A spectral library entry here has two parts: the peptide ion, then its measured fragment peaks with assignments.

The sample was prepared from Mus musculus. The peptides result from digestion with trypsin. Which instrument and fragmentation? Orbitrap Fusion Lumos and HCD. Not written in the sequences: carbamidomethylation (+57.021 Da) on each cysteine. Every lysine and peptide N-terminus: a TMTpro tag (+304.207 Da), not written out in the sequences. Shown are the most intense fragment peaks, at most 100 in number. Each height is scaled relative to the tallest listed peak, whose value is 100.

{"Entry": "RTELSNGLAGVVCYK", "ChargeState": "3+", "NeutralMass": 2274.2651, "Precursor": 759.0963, "ms2": [[110.071,10],[120.081,3],[136.075,7,"Y immonium"],[149.045,5],[167.055,13],[175.119,4],[178.261,53],[210.026,5],[221.084,4],[225.043,6],[228.134,3,"int. AGV"],[230.170,20],[232.176,3],[239.095,9],[260.107,5,"int. VC"],[261.090,5],[269.105,3],[272.172,9],[279.079,3],[281.051,6],[285.010,3],[296.106,7],[299.062,46],[305.214,8,"cleaved tag"],[323.225,7],[345.976,4],[355.070,5],[356.071,6],[359.028,24],[387.711,7,"y3++"],[388.288,6],[415.037,8],[416.038,12],[429.089,4],[430.090,5],[451.320,47,"y1"],[499.796,3],[503.286,5,"b6++"],[517.800,7],[523.286,4,"b7-NH3++"],[531.797,32,"b7++"],[548.375,3],[574.341,25],[587.846,3],[588.340,33,"b8++"],[609.860,5],[614.384,33,"y2"],[623.857,32,"b9++"],[630.369,3],[643.361,3,"b10-H2O++"],[652.369,100,"b10++"],[687.405,5],[687.905,19],[691.407,3,"b3"],[694.451,3],[701.407,3],[701.903,36,"b11++"],[701.971,3],[719.406,7],[730.479,3],[737.426,8],[751.439,9,"b12++"],[768.429,4],[774.414,49,"y3"],[804.493,4,"b4"],[824.470,3],[873.483,33,"y4"],[972.552,3,"y5"],[991.553,3],[1005.562,4,"b6"],[1029.572,9,"y6"],[1034.587,3,"a7"],[1035.967,3],[1045.564,3,"b7-NH3"],[1051.057,3],[1058.073,5],[1059.578,11],[1062.589,12,"b7"],[1091.586,3],[1100.608,7,"y7"],[1146.609,3],[1147.687,9],[1175.670,7,"b8"],[1218.705,9],[1245.653,3],[1246.704,6,"b9"],[1275.736,5,"a10"],[1303.730,20,"b10"],[1313.729,3],[1316.719,3],[1345.732,3],[1356.761,5],[1359.772,7],[1360.755,4],[1362.725,4],[1374.801,14,"a11"],[1402.804,6,"b11"],[1473.883,4],[1501.875,4,"b12"],[1661.908,3,"b13"]]}
Assignment confidence: 0.99

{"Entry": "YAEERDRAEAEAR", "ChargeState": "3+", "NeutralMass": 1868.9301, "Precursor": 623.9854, "ms2": [[112.087,5,"R-NH3 immonium"],[149.045,7],[175.119,39,"y1"],[178.262,53],[221.084,6],[225.043,10],[230.170,31],[239.095,21],[246.156,90,"y2"],[268.854,4],[295.103,13],[299.062,14],[305.215,18,"cleaved tag"],[321.211,5],[322.242,5],[323.225,7],[325.445,4],[336.220,5],[347.226,11],[376.288,20],[404.283,100],[425.240,9],[446.236,14,"y4"],[451.320,7],[455.287,14],[459.226,9,"y8++"],[468.278,7,"b1"],[473.207,41],[481.261,4],[481.761,9],[485.770,6],[491.315,22],[499.224,5],[509.327,6],[528.768,6,"y9-NH3++"],[529.263,5],[534.770,10,"b6++"],[535.270,12,"b6++ isotope"],[537.779,5],[539.315,6,"b2"],[553.263,14],[571.954,7],[575.278,6,"y5"],[584.286,6],[593.288,8,"y10-NH3++"],[596.304,9],[601.797,10,"y10++"],[603.030,4],[603.974,8],[604.310,14,"b7-NH3++"],[606.226,46],[606.341,11],[606.398,13],[609.977,21],[610.312,28],[612.310,10],[612.971,13],[617.981,43,"precursor-H2O+++"],[618.314,89,"precursor-NH3+++"],[646.318,13,"y6"],[668.359,14,"b3"],[712.860,10,"b9++"],[771.862,5],[777.865,5],[779.362,10],[779.862,11],[785.393,4,"y7-NH3"],[786.863,4],[797.398,6,"b4"],[798.900,12],[802.417,11,"y7"],[804.387,9,"b11-NH3++"],[804.888,10,"b11-NH3++ isotope"],[812.898,24,"b11++"],[813.402,29,"b11++ isotope"],[818.387,4],[819.389,7],[826.394,5],[826.895,8],[827.393,15],[834.904,11],[836.401,12],[836.901,18],[839.404,5,"b12-H2O++"],[839.889,19],[846.899,15],[847.399,26],[847.899,30],[848.905,39],[849.409,48],[855.398,6],[855.901,23],[857.411,35],[862.892,5],[897.515,7],[909.572,11],[1026.495,4],[1068.522,5,"b6"],[1069.523,5,"b6 isotope"],[1543.299,5]]}
Assignment confidence: 0.99

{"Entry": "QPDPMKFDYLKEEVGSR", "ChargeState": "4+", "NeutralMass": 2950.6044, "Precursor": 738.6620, "ms2": [[101.071,3,"Q immonium"],[110.071,11],[120.081,14,"F immonium"],[136.076,6,"Y immonium"],[149.145,4],[149.150,5],[149.155,4],[158.964,3],[175.119,12,"y1"],[178.255,12],[178.265,17],[213.087,4,"int. PD"],[230.170,22],[270.146,3],[294.693,13],[305.214,19,"cleaved tag"],[319.173,7,"y3"],[323.225,7],[388.289,8],[392.247,4],[405.278,10,"a1"],[418.241,9,"y4"],[420.243,3],[432.271,4],[433.273,47,"b1"],[451.320,41],[519.346,3],[520.306,7],[522.357,5],[537.847,3],[538.246,6],[538.346,14],[547.283,7,"y5"],[550.386,7],[564.405,5],[564.838,4],[588.379,15],[594.002,3],[607.337,7],[644.349,6],[645.354,77,"b3"],[653.375,4,"b6++"],[687.446,4],[692.386,3],[692.891,29,"y9++"],[694.372,5],[717.447,11],[730.435,25],[734.156,4,"precursor-H2O++++"],[734.409,5,"precursor-NH3++++"],[750.407,4,"y10++"],[769.427,11],[769.761,100,"y14+++"],[784.427,15,"b8++"],[791.458,3],[793.405,3],[808.409,3],[816.490,4],[823.938,8,"y11++"],[840.455,23,"y16+++"],[845.469,3,"b13+++"],[855.407,5],[864.443,4],[867.498,4],[883.140,5],[890.496,8],[923.436,3],[923.504,3,"int. PMKFD"],[926.502,4,"b16+++"],[927.172,3],[931.163,24],[941.168,3],[941.829,5],[986.598,4],[1006.473,5],[1024.484,8],[1038.558,3],[1065.561,3],[1067.065,4],[1068.064,6],[1074.072,14],[1075.574,27],[1075.700,3],[1088.561,4],[1090.575,3],[1108.617,5,"y7"],[1128.674,7],[1154.141,17,"y14++"],[1171.555,6],[1174.111,4],[1180.108,6],[1181.623,10],[1228.650,6],[1259.671,3],[1260.181,11,"y16++"],[1284.161,3],[1316.173,12],[1318.184,6],[1322.187,8],[1384.783,7,"y9"]]}
Assignment confidence: 0.99

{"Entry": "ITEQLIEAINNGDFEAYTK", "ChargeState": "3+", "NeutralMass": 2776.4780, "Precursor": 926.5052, "ms2": [[103.296,3],[106.528,3],[107.593,3],[107.720,3],[107.966,3],[108.417,3],[108.998,3],[120.081,10,"F immonium"],[143.929,4],[158.964,14],[171.348,6],[174.153,5],[178.254,14],[178.263,100],[196.091,5],[229.093,6,"int. NN"],[230.170,14],[242.739,5],[243.134,11,"int. IE"],[277.118,11,"int. FE"],[305.214,7,"cleaved tag"],[315.693,8],[382.922,5],[384.116,5],[388.727,10],[418.298,25,"b1"],[445.270,37],[451.320,40,"y1"],[457.758,6],[501.811,7],[502.311,8],[518.403,7],[519.347,10,"b2"],[520.096,6],[552.369,53,"y2"],[566.834,7],[592.215,5],[648.389,16,"b3"],[715.431,35,"y3"],[776.447,85,"b4"],[786.467,31,"y4"],[787.669,5],[791.456,7],[889.532,69,"b5"],[915.504,11,"y5"],[1002.616,23,"b6"],[1062.579,9,"y6"],[1131.663,27,"b7"],[1202.691,17,"b8"],[1316.765,8]]}
Assignment confidence: 0.99